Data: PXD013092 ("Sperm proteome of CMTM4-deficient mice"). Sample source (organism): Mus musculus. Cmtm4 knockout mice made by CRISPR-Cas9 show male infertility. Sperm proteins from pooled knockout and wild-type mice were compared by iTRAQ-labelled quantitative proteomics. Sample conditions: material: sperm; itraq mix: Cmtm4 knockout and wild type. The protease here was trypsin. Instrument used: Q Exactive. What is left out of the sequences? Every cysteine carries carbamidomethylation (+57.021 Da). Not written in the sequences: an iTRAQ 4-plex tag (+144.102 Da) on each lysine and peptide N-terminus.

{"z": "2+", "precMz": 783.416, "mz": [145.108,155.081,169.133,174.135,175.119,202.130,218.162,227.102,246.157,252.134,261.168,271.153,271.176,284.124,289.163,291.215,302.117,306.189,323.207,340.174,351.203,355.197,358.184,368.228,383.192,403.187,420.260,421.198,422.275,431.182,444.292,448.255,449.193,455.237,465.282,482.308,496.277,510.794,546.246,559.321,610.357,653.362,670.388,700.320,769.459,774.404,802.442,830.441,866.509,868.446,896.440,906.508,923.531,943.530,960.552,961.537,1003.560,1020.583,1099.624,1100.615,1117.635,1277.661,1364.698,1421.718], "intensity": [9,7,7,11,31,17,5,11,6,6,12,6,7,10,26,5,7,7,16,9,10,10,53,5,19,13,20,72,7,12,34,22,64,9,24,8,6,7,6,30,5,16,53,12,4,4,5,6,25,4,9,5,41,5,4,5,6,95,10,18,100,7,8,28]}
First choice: GSCPPGPVPEGVIR
Assignment confidence: very high
Mods: only the fixed ones | Chemical formula: C65[13C]3H112N19[15N]O20S | Monoisotopic mass: 1564.8153 Da | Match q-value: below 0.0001 | Species: Mus musculus | Residues the ladder does not order: P9-E10, G11-I13
Labelled peaks:
mz,ion
145.11,whole tag
155.08,internal PG
174.14,a1
175.12,y1
202.13,b1
227.10,internal PE
252.13,internal PPG
261.17,a2
271.15,b2-H2O
271.18,y2-NH3
284.12,internal PEG
289.16,b2
351.20,internal PGPV
383.19,internal VPEG
421.20,a3
431.18,b3-H2O
444.29,y4
448.26,internal PPGPV
449.19,b3
496.28,internal PEGVI
510.79,y10^2
546.25,b4
559.32,y11^2
653.36,y6-NH3
670.39,y6
700.32,b6
769.46,y7
774.40,precursor-H2O^2
866.51,y8
868.45,a8
896.44,b8
906.51,y9-NH3
923.53,y9
1003.56,y10-NH3
1020.58,y10
1099.62,y11-H2O
1100.62,y11-NH3
1117.64,y11
1277.66,y12
1364.70,y13